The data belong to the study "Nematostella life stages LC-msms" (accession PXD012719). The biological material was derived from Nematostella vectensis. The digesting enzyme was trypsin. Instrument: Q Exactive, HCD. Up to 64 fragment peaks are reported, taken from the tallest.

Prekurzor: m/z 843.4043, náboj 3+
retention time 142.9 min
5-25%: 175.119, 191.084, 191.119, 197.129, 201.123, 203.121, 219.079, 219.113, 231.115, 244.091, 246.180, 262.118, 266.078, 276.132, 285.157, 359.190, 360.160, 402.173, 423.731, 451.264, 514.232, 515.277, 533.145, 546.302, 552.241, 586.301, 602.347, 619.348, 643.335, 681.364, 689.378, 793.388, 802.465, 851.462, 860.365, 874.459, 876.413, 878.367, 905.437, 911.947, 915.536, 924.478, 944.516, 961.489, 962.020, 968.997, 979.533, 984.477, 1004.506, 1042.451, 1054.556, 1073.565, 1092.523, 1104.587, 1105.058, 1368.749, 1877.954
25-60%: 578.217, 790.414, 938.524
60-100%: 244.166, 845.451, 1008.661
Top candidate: SMLDC(cam)GTLPSLFTTVDFGAGVDPK (high, 90%)
Modified residues: carbamidomethylation on C5
Theoretical neutral mass: 2527.1975 Da
Matched intensity: 31%
Backbone bonds with an ion: 10 of 23
Residues whose order the peaks leave open: S1-M2, L3-C5, G6-L8, P9-T14, G18-A19, G20-V21, P23-K24
Peak annotations: a2 191.08, b2 219.08, y2 244.17, internal FGA 276.13, internal GAGV 285.16, y3 359.19, internal MLD 360.16, y5 515.28, y7 643.34, y8 790.41, b8-H2O 860.37, b8 878.37, y9 905.44, y18-NH3^2 924.48, y19^2 961.49, y10 1004.51